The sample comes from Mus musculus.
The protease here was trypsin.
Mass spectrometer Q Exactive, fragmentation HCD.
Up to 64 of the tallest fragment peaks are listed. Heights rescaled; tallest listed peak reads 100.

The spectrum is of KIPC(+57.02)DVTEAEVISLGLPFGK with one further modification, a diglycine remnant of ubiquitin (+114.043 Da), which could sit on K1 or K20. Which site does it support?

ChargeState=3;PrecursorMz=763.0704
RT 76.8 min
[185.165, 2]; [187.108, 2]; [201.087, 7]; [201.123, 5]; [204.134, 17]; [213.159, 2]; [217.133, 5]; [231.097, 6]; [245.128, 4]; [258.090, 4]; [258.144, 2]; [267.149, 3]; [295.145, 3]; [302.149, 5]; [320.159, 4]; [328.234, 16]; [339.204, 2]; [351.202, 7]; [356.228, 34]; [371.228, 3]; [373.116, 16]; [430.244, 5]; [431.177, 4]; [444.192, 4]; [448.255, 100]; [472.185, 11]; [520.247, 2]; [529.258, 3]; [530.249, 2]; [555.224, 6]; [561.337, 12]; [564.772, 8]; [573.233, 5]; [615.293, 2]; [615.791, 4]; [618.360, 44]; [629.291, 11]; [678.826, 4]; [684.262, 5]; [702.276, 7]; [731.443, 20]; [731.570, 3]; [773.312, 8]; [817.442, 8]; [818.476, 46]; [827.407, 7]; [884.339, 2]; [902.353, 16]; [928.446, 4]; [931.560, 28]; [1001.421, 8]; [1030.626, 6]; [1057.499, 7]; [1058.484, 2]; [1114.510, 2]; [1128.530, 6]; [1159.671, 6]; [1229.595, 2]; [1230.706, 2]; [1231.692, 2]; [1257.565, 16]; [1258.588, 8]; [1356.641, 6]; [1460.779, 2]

The site turns out to be K1: K(+114.04)IPC(+57.02)DVTEAEVISLGLPFGK. Ion evidence (y4 at 448.255, y6 at 618.360 and y8 at 818.476) fits K1, not K20.

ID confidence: secure, 99%
Peak annotations:
185.165,int VI-CO
187.108,y2-NH3
201.087,int EA
201.123,int VT
204.134,y2
213.159,int VI
217.133,int PF-CO
231.097,int TE
245.128,int PF
258.090,int PC(+57.02)
258.144,int SLG
302.149,int PFG
328.234,a2
339.204,b2-NH3
351.202,y3
356.228,b2
371.228,int ISLG
373.116,int PC(+57.02)D
430.244,y4-H2O
431.177,int TEAE
448.255,y4
472.185,int PC(+57.02)DV
520.247,b8-H2O^2
561.337,y5
564.772,b9^2
573.233,int PC(+57.02)DVT
618.360,y6
629.291,b10^2
678.826,b11^2
702.276,int PC(+57.02)DVTE
731.443,y7
818.476,y8
827.407,b6
928.446,b7
931.560,y9
1030.626,y10
1057.499,b8
1128.530,b9
1159.671,y11
1230.706,y12
1257.565,b10
1356.641,b11